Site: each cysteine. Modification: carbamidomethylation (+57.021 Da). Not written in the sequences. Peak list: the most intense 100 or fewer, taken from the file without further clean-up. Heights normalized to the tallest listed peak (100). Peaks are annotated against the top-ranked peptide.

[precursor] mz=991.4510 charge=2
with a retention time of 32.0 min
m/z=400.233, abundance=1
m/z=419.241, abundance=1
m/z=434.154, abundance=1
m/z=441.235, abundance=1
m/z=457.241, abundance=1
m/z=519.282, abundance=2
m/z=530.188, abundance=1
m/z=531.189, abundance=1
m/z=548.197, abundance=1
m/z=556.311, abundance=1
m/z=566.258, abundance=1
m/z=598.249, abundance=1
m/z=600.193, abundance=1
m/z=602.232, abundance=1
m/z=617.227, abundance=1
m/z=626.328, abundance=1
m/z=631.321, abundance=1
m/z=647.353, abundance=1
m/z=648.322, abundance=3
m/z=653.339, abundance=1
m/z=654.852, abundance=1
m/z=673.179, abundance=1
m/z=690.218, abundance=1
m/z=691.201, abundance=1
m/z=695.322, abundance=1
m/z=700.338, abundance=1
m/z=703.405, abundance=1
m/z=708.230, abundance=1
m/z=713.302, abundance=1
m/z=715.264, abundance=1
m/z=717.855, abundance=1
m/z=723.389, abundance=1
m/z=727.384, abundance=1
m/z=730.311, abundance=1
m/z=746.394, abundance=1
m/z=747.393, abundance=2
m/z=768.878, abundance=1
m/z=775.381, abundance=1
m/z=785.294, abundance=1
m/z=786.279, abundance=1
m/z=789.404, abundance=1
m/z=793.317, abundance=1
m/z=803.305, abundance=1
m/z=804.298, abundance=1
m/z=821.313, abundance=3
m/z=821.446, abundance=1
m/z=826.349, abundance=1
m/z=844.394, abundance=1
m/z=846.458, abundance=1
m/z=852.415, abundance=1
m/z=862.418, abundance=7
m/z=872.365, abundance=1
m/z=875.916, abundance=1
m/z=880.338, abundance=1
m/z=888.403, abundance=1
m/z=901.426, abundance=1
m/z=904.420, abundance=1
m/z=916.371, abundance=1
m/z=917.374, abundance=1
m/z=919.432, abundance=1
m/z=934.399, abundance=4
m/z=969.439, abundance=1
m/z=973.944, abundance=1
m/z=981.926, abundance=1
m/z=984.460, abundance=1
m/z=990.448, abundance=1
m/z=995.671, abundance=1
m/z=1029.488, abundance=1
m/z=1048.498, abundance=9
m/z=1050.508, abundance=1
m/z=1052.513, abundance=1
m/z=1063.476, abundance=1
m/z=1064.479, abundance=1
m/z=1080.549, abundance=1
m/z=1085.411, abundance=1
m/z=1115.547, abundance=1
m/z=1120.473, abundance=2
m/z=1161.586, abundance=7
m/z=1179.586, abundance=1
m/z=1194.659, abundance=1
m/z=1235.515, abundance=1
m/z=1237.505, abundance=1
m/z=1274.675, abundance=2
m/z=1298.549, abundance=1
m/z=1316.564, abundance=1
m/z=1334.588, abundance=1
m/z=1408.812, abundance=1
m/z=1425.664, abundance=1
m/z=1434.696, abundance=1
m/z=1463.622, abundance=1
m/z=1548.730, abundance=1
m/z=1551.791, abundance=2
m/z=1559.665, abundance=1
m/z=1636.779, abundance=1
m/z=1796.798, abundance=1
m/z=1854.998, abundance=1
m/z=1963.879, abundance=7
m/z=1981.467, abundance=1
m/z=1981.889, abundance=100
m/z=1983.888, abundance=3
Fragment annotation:
519.28,y5
648.32,y6
747.39,y7
862.42,y8
1048.50,y9
1161.59,y10
1274.68,y11
1434.70,y12
717.86,y12++
1548.73,y13
875.92,y15++
904.42,y16++
434.15,b5
548.20,b6
708.23,b7
821.31,b8
934.40,b9
1120.47,b10
1235.52,b11
1334.59,b12
1463.62,b13
530.19,b6-H2O
690.22,b7-H2O
691.20,b7-NH3
803.31,b8-H2O
804.30,b8-NH3
1316.56,b12-H2O
793.32,a8
1981.89,prec
531.19,b6-H2O M+1
Possible sequences:
* SSGDSNCILWDVESGEVK | probable, 90%
Formula: C82H128N22O33S | Precursor error: +7.0 ppm | Intensity explained: 80% | Precursor neutral mass: 1980.887 Da | Residues the ladder does not order: D4-S5, S14-K18

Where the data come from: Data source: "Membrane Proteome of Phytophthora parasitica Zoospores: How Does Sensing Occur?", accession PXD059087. organism=Phytophthora nicotianae. enzyme=trypsin. Acquired on timsTOF Pro.